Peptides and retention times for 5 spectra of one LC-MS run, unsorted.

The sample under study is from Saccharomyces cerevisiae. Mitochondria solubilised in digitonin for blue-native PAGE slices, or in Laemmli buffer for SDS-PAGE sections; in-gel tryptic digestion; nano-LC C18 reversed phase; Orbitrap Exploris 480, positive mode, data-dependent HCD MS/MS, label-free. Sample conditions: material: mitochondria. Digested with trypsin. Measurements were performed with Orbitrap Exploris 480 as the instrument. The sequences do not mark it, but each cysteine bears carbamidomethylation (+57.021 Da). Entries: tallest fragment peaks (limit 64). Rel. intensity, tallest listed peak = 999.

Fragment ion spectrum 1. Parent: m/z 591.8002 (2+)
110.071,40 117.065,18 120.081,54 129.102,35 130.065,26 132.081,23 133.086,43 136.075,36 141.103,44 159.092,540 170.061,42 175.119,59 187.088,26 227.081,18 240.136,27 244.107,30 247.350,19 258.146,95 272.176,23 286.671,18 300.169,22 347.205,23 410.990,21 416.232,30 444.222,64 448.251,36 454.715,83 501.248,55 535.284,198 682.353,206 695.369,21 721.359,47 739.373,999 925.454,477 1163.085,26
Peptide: SGLWGFSTATR, probability 99%
Peak assignments: 117.065 -> a2, 120.081 -> Imm-F, 159.092 -> Imm-W, 175.119 -> y1, 240.136 -> b3-H2O, 244.107 -> int. WG, 258.146 -> b3, 272.176 -> int. LW-CO, 300.169 -> int. LW, 347.205 -> y3, 416.232 -> a4, 444.222 -> b4, 448.251 -> y4, 454.715 -> y8-NH3++, 501.248 -> b5, 535.284 -> y5, 682.353 -> y6, 721.359 -> y7-H2O, 739.373 -> y7, 925.454 -> y8
Elution time: 106.9 minutes

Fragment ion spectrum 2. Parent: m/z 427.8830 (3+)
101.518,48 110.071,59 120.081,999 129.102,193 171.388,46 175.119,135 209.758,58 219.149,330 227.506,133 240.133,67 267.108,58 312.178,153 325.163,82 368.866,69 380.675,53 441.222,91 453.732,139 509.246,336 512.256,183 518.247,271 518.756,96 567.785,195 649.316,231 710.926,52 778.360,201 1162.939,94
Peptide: FVEKEHAEHR, probability 99%
Peak assignments: 110.071 -> Imm-H, 120.081 -> Imm-F, 175.119 -> y1, 219.149 -> a2, 267.108 -> int. EH, 312.178 -> y2, 325.163 -> y5++, 380.675 -> y6-H2O++, 441.222 -> y3, 453.732 -> y7++, 509.246 -> y8-H2O++, 512.256 -> y4, 518.247 -> y8++, 567.785 -> y9++, 649.316 -> y5, 778.360 -> y6
Elution time: 19.0 minutes

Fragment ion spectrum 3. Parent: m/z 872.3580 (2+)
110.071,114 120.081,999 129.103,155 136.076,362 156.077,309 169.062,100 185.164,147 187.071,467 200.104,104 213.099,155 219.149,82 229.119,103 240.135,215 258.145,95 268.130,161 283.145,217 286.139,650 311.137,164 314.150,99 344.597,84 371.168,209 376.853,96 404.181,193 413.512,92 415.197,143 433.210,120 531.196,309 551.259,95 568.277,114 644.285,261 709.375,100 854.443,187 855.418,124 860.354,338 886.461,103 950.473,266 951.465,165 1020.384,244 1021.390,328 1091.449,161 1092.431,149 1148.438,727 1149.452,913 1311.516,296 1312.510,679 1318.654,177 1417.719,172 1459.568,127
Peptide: EGVFYGACSELCGTGH, probability 99%
Peak assignments: 110.071 -> Imm-H, 120.081 -> Imm-F, 136.076 -> Imm-Y, 156.077 -> y1, 169.062 -> b2-H2O, 187.071 -> b2, 213.099 -> y2, 258.145 -> a3, 268.130 -> b3-H2O, 283.145 -> int. FY-CO, 286.139 -> b3, 311.137 -> int. FY, 314.150 -> y3, 371.168 -> y4, 415.197 -> b4-H2O, 433.210 -> b4, 531.196 -> y5, 644.285 -> y6, 860.354 -> y8, 1020.384 -> y9, 1148.438 -> y11, 1311.516 -> y12
Elution time: 97.0 minutes

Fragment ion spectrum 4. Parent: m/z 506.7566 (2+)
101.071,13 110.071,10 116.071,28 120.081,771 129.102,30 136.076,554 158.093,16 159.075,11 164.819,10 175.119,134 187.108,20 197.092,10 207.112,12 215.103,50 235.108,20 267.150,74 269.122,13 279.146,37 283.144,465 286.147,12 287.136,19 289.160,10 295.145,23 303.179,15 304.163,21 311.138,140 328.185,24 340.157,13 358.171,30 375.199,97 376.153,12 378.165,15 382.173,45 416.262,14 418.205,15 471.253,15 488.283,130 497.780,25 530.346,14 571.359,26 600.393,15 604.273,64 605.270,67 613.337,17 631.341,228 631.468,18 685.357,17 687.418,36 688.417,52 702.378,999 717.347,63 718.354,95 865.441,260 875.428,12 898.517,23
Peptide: FYAE(me)LAER, probability 90%
Peak assignments: 120.081 -> Imm-F, 136.076 -> Imm-Y, 158.093 -> y1-NH3, 175.119 -> y1, 187.108 -> int. AE(me)-CO, 197.092 -> int. AE(me)-H2O, 207.112 -> int. YA-CO, 215.103 -> int. AE(me), 235.108 -> int. YA, 283.144 -> a2, 286.147 -> y2-H2O, 287.136 -> y2-NH3, 304.163 -> y2, 311.138 -> b2, 328.185 -> int. AE(me)L, 358.171 -> y3-NH3, 375.199 -> y3, 378.165 -> int. YAE(me), 382.173 -> b3, 471.253 -> y4-NH3, 488.283 -> y4, 631.341 -> y5, 685.357 -> y6-NH3, 702.378 -> y6, 865.441 -> y7
Elution time: 83.6 minutes

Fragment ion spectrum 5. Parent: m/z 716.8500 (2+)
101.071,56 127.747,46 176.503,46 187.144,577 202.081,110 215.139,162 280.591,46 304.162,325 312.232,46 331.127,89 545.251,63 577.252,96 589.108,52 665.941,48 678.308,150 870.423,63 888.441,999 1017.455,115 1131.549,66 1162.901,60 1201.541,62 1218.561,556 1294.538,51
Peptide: TISNEPLTTGN(deam)ER, probability 98%
Peak assignments: 187.144 -> a2, 202.081 -> int. SN, 215.139 -> b2, 304.162 -> y2, 331.127 -> int. SNE, 545.251 -> b5, 577.252 -> y5, 678.308 -> y6, 870.423 -> y8-H2O, 888.441 -> y8, 1201.541 -> y11-NH3, 1218.561 -> y11
Elution time: 58.9 minutes